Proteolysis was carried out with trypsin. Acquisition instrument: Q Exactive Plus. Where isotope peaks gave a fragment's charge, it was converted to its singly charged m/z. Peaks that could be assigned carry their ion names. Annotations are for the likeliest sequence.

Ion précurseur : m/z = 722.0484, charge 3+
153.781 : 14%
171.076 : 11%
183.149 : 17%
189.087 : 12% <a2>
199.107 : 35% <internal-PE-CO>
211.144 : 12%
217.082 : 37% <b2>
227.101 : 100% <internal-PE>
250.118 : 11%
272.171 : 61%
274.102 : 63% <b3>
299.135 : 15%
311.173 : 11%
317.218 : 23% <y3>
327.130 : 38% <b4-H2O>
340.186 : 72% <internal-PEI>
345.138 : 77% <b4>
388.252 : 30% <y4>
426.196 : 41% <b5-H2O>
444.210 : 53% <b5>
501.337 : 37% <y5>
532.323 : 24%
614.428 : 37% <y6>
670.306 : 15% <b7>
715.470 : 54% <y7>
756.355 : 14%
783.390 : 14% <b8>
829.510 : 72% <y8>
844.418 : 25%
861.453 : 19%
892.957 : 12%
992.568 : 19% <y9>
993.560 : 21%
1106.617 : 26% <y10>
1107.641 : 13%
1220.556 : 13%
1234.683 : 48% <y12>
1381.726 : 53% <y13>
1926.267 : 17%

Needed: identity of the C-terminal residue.
It is lysine (K).

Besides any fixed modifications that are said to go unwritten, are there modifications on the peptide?
No, none to report.

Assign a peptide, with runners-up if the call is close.
TDGAVPEIFGANYNTLLAGIK, probability 0.99

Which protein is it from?
TonB-linked outer membrane protein, SusC/RagA family (SAMN05444388_102376, A0A1M5J463), residues 270 to 290 (other genes whose proteins hold it: 1).

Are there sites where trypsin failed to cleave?
No missed sites.

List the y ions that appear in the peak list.
y3, y4, y5, y6, y7, y8, y9, y10, y12 and y13.